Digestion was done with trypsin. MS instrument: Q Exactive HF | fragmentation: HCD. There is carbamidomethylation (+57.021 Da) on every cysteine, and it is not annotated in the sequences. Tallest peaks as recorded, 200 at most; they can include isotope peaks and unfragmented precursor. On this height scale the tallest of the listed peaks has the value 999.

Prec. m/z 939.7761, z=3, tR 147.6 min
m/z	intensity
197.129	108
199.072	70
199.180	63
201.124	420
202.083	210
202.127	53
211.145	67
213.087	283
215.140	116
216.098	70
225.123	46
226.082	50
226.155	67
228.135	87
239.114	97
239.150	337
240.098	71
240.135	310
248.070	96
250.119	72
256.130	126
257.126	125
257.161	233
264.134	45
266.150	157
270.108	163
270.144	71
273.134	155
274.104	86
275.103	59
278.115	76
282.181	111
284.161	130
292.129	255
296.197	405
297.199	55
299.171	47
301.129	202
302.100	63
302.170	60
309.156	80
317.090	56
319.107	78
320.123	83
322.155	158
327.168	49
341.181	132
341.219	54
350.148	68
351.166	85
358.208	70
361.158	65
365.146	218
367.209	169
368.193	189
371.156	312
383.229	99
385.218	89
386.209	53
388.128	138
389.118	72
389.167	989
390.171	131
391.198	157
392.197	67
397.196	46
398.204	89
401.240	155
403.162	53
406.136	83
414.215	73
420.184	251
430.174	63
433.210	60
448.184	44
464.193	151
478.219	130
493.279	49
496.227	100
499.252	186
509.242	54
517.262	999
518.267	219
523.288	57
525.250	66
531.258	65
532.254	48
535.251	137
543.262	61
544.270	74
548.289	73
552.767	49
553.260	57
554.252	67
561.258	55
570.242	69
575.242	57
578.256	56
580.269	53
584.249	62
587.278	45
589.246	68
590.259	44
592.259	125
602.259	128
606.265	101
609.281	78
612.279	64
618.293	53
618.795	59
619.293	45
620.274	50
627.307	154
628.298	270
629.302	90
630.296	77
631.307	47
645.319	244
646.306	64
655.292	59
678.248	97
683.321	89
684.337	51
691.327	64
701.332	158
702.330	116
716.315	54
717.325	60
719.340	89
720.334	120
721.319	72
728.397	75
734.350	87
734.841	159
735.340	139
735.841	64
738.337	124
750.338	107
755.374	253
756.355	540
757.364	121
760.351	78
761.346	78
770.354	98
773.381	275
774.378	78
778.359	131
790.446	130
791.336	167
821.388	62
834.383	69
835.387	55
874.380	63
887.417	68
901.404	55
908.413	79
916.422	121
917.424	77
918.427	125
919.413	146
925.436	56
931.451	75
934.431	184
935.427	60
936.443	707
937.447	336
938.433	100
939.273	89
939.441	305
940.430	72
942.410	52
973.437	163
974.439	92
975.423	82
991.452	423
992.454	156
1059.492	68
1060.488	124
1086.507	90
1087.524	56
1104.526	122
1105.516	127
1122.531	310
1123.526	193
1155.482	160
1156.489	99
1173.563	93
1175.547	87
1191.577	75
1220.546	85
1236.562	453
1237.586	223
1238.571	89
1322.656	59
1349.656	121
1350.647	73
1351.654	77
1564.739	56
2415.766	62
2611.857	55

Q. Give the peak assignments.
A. y4 (389.17), y5 (517.26), y6 (645.32), y7 (773.38), y8 (936.44), y9 (1122.53), y10 (1236.56), y11 (1349.66), b2 (201.12), b4 (401.24), b7 (719.34), b9 (934.43), b10 (991.45), b12 (1191.58), y3-H2O (274.10), y4-H2O (371.16), y5-H2O (499.25), y6-H2O (627.31), y6-NH3 (628.30), y7-H2O (755.37), y7-NH3 (756.36), y8-H2O (918.43), y8-NH3 (919.41), b3-H2O (296.20), b4-H2O (383.23), b5-H2O (543.26), b6-H2O (630.30), b7-H2O (701.33), b9-H2O (916.42), b10-H2O (973.44), b12-H2O (1173.56), b15-NH3 (1564.74), int(TI-H2O) (197.13), int(SN) (202.08), int(PD) (213.09), int(TI) (215.14), int(SQ) (216.10), int(KP) (226.16), int(LN) (228.14), int(SC) (248.07), int(NY-CO) (250.12), int(QQ) (257.13), int(QK) (257.16), int(YQ-CO) (264.13), int(PDG) (270.11), int(NW-CO) (273.13), int(NY) (278.12), int(TIS-H2O) (284.16), int(YQ) (292.13), int(QGI) (299.17), int(NW) (301.13), int(TIS) (302.17), int(CSA) (319.11), int(WY-CO) (322.16), int(KPD) (341.18), int(WY) (350.15), int(ISC) (361.16), int(SNY) (365.15), int(QQK) (385.22), int(NYL) (391.20), int(KPDG) (398.20), int(LNW) (414.22), int(ISCS) (448.18), int(NWY) (464.19), int(WYQQ) (606.27), b2 isotope (202.13), b3-H2O isotope (297.20), y4 isotope (390.17), int(NYL) isotope (392.20), y5 isotope (518.27), y6-NH3 isotope (629.30), b7-H2O isotope (702.33), y7-NH3 isotope (757.36), y7 isotope (774.38), b9-H2O isotope (917.42), b9 isotope (935.43), y8 isotope (937.45), b10-H2O isotope (974.44), b10 isotope (992.45), y9 isotope (1123.53)

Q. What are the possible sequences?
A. VTISCSASQGISNYLNWYQQKPDGT
Certainty: 99%